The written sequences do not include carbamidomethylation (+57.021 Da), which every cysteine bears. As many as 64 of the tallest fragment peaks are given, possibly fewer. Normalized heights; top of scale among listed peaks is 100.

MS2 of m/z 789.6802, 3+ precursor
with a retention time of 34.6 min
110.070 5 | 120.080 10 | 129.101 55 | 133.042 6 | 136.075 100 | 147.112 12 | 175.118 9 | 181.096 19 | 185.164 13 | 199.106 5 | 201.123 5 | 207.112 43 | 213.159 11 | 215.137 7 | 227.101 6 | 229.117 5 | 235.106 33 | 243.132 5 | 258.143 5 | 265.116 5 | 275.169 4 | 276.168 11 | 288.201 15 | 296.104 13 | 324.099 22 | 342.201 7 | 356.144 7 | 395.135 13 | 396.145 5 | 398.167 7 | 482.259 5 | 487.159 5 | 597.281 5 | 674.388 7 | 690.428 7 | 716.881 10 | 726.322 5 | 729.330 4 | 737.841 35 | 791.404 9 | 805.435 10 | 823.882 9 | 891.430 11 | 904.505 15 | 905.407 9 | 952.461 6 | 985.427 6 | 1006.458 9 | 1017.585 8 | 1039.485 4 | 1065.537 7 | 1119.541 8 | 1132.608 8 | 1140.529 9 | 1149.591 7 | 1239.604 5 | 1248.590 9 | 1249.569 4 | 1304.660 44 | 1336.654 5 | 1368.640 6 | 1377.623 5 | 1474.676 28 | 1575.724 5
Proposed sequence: AYYCYATPEELDAMREEQK - 99%
Formula: C102H151N25O36S2 | Error: -0.3 ppm | Intensity explained: 65% | Bond coverage: 13 of 18 | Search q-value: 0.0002
Fragment matches:
129.101,y1-H2O
133.042,imm. C(cam)
136.075,imm. Y
147.112,y1
181.096,TP-H2O internal
199.106,TP internal
201.123,LD-CO internal
207.112,a2
215.137,EL-CO internal
227.101,PE internal
229.117,LD internal
235.106,b2
243.132,EL internal
258.143,y2-NH3
275.169,y2
296.104,YC-CO internal
324.099,YC internal
356.144,PEE internal
395.135,CYA internal
398.167,b3
487.159,YYC internal
729.330,y12-NH3 2+
737.841,y12 2+
823.882,y14 2+
891.430,y7
905.407,y15 2+
985.427,y16 2+
1006.458,y8
1119.541,y9
1248.590,y10
1377.623,y11
1474.676,y12
1575.724,y13

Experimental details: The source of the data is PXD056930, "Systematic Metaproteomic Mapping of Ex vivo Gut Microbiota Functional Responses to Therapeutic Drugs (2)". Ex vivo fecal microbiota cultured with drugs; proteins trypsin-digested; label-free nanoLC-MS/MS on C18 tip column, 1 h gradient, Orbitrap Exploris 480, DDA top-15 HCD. Experimental condition: organism: human gut metagenome; material: feces (ex vivo cultured gut microbiota). Protein digestion was performed with trypsin. The fragmentation method was HCD, and the measurements were made on Orbitrap Exploris 480.